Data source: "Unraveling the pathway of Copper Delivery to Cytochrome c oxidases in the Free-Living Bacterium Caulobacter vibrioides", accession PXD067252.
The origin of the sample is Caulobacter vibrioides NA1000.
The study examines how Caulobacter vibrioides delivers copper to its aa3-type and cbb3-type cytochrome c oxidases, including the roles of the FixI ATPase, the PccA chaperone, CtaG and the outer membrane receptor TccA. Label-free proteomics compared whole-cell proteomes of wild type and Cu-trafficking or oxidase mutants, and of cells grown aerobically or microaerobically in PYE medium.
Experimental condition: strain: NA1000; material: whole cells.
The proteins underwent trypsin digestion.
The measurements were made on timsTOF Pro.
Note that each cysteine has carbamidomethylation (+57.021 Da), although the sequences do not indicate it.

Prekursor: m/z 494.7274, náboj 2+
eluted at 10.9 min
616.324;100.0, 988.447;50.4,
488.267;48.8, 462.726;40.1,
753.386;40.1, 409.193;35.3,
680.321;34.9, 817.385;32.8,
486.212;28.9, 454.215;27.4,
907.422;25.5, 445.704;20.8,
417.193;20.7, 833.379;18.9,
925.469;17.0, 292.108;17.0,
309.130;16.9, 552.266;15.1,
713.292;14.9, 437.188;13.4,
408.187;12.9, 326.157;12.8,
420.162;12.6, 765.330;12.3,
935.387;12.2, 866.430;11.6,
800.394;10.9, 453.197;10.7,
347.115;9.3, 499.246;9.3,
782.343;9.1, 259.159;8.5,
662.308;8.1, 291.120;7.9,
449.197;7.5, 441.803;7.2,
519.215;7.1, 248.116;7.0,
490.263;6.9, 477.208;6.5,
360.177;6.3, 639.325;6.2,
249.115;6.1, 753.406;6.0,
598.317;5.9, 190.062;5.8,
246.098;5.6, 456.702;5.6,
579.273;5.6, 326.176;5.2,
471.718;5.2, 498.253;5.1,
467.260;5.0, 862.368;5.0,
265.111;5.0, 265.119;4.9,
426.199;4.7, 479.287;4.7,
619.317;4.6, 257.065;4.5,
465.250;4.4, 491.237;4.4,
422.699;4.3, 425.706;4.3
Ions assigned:
| m/z | ion |
|---|---|
| 453.197 | y3 +M(ox)MR |
| 552.266 | y4 +V |
| 680.321 | y5 +Q |
| 817.385 | y6 +H |
| 409.193 | y6++ |
| 309.130 | b3 +GNH |
| 437.188 | b4 +Q |
| 488.267 | y4-CH4SO |
| 616.324 | y5-CH4SO |
| 753.386 | y6-CH4SO |
| 291.120 | b3-H2O |
| 292.108 | b3-NH3 |
| 420.162 | b4-NH3 |
| 462.726 | precursor-CH4SO++ |
| 486.212 | precursor-NH3++ |
| 988.447 | precursor |
ID: GNHQVM(ox)MR (low); or GNHQVMM(ox)R (low)
The doubt is over which residue is modified.
From protein: Aconitate hydratase (acnA, A0A0H3CE29)
Position in protein: 713-720
Species: Caulobacter vibrioides
Neutral mass: 987.440 Da